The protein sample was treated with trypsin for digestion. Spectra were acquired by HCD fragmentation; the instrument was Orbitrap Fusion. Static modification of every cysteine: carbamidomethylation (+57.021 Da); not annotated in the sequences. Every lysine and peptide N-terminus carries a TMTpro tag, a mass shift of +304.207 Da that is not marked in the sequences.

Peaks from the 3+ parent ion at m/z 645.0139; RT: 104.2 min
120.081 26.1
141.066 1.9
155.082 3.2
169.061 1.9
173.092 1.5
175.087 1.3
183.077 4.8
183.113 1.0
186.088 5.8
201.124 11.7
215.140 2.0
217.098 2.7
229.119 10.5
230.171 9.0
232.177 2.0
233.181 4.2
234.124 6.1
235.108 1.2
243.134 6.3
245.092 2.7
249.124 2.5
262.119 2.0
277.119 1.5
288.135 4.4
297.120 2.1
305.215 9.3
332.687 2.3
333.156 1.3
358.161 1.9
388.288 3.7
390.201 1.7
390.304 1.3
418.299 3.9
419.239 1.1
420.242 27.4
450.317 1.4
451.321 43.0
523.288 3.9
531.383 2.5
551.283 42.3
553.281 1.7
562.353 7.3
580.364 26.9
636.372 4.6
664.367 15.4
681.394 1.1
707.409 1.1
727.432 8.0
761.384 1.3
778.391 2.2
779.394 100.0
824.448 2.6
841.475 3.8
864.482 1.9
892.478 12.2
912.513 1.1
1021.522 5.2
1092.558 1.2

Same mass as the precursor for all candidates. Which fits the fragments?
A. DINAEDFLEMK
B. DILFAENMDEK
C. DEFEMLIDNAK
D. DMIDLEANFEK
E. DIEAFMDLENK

Option D. Matching the b and y ions to the spectrum gives 2 for A, 3 for B, 2 for C, 12 for D and 2 for E.

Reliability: secure
Interpreted peaks: 120.081 = Imm-F, 186.088 = int(AN), 201.124 = int(ID-CO), 215.140 = int(LE-CO), 229.119 = int(ID), 234.124 = int(NF-CO), 243.134 = int(LE), 249.124 = int(FE-CO), 262.119 = int(NF), 277.119 = int(FE), 305.215 = tag ion, 333.156 = int(ANF), 358.161 = int(DLE), 420.242 = b1, 451.321 = y1, 523.288 = a2, 551.283 = b2, 562.353 = y2-H2O, 580.364 = y2, 636.372 = a3, 664.367 = b3, 727.432 = y3, 761.384 = b4-H2O, 779.394 = b4, 824.448 = y4-NH3, 841.475 = y4, 864.482 = a5, 892.478 = b5, 912.513 = y5, 1021.522 = b6, 1092.558 = b7